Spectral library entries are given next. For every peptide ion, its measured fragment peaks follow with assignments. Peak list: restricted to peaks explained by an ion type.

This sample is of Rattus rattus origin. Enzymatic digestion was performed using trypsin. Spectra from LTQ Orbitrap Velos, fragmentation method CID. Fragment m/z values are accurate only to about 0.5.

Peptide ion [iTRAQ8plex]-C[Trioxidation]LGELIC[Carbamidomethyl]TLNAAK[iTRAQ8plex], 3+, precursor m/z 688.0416
451.38	79	y1
452.38	11	y1 iso1
456.27	30	b1
491.44	14	b6++
522.37	100	y2
523.37	15	y2 iso1
541.24	12	a2 or y7++
569.31	56	b2
570.31	9	b2 iso1
593.43	33	y3
594.45	6	y3 iso1
626.39	9	b3
707.51	77	y4
708.48	15	y4 iso1
747.64	34	y11++
755.38	24	b4
756.40	6	b4 iso1
770.84	14	b11++
803.89	11	y12++
820.62	9	y5
868.45	33	b5
869.55	9	b5 iso1
921.67	17	y6
981.60	37	b6
982.54	11	b6 iso1
1081.62	17	y7
1082.63	8	y7 iso1
Assignment confidence: 90%

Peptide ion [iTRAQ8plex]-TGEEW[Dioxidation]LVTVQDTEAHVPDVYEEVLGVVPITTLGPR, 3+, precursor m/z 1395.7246
721.52	18	b4
854.63	78	y8
855.63	44	y8 iso1
939.56	38	b5
940.49	16	b5 iso1
953.71	75	y9
954.71	35	y9 iso1
1017.36	71	b15++
1052.69	80	y10
1053.68	45	y10 iso1
1066.81	83	b16++
1109.75	99	y11
1110.72	67	y11 iso1
1151.69	100	b7
1152.66	54	b7 iso1
1172.78	17	b18++
1222.80	79	y12
1223.81	47	y12 iso1
1252.68	25	b8
1253.74	17	b8 iso1
1321.91	27	y13
1322.86	19	y13 iso1
1351.69	20	b9
1352.75	15	b9 iso1
1433.10	30	b22++
1450.91	27	y14
1479.76	15	b10
1539.02	39	b24++
1567.54	33	y29++ or b25++
1579.92	19	y15
1580.94	20	y15 iso1
1594.79	42	b11
1595.83	35	b11 iso1
1617.12	47	b26++
1666.60	41	b27++
1743.00	36	y16
1825.01	38	b13
1825.96	30	b13 iso1
1842.10	34	y17
1843.08	29	y17 iso1
1895.99	62	b14
1897.02	60	b14 iso1
Assignment confidence: 90%

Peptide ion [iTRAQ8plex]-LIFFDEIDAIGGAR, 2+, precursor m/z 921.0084
343.25	5	y4-NH3
360.31	4	y4
390.36	14	a1
418.35	86	b1
419.43	9	b1 iso1
451.37	5	y9++
473.33	5	y5
503.40	7	a2
527.33	5	y6-NH3
531.36	55	b2
532.38	6	b2 iso1
544.30	87	y6
545.33	17	y6 iso1
650.56	10	a3
659.50	8	y7
678.50	24	b3
679.42	6	b3 iso1
772.51	24	y8
773.58	5	y8 iso1
797.52	9	a4
825.62	14	b4
940.55	31	b5
941.59	14	b5 iso1
1016.58	33	y10
1017.66	12	y10 iso1
1069.63	15	b6
1070.67	9	b6 iso1
1163.59	57	y11
1164.60	22	y11 iso1
1297.68	36	b8
1298.66	17	b8 iso1
1310.64	100	y12
1311.63	56	y12 iso1
1368.72	9	b9
1423.67	97	y13
1424.70	66	y13 iso1
1481.94	8	b10
1482.83	5	b10 iso1
1538.86	6	b11
Assignment confidence: 99%

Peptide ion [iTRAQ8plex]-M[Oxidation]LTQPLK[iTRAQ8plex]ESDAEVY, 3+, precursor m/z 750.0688
281.25	5	y2
452.30	3	b1
565.40	3	b2
666.44	4	b3
683.43	3	y6
719.17	24	b7++ or y10-H2O++
783.68	18	b8++
794.54	18	b4
795.51	5	b4 iso1
812.51	3	y7
827.17	7	b9++
884.76	15	b10++
920.30	12	b11++
984.80	100	b12++
1004.67	2	b6
1034.32	37	b13++
Assignment confidence: 99%